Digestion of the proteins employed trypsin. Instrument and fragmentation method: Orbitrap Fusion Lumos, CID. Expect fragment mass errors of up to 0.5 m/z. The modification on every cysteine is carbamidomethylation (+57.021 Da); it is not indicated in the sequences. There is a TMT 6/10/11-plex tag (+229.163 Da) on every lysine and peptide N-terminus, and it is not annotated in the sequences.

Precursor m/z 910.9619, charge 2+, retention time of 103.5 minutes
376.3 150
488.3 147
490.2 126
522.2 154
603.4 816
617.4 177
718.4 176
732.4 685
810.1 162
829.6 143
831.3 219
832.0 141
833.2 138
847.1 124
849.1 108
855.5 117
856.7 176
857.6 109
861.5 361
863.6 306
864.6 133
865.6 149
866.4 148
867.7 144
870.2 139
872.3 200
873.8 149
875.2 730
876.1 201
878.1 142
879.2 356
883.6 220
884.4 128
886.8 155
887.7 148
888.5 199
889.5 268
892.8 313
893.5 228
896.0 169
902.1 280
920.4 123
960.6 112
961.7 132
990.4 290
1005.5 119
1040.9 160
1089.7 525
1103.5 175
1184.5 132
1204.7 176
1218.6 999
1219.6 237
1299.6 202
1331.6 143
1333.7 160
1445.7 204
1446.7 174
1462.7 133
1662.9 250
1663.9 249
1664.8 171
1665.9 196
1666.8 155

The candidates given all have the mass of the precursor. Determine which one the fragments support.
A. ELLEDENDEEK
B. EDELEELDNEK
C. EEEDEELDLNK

C, peptide EEEDEELDLNK. Matched b and y fragment ions: 5 for A, 7 for B and 19 for C.

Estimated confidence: confident, 99%
Peak assignments: y1 at 376.3; y3 at 603.4; y4 at 718.4; y6 at 960.6; y7 at 1089.7; y8 at 1204.7; y9 at 1333.7; y10 at 1462.7; b2 at 488.3; b3 at 617.4; b4 at 732.4; b5 at 861.5; b6 at 990.4; b7 at 1103.5; b8 at 1218.6; b9 at 1331.6; b10 at 1445.7; p-H2O 2+ at 902.1; b8 isotope at 1219.6; b10 isotope at 1446.7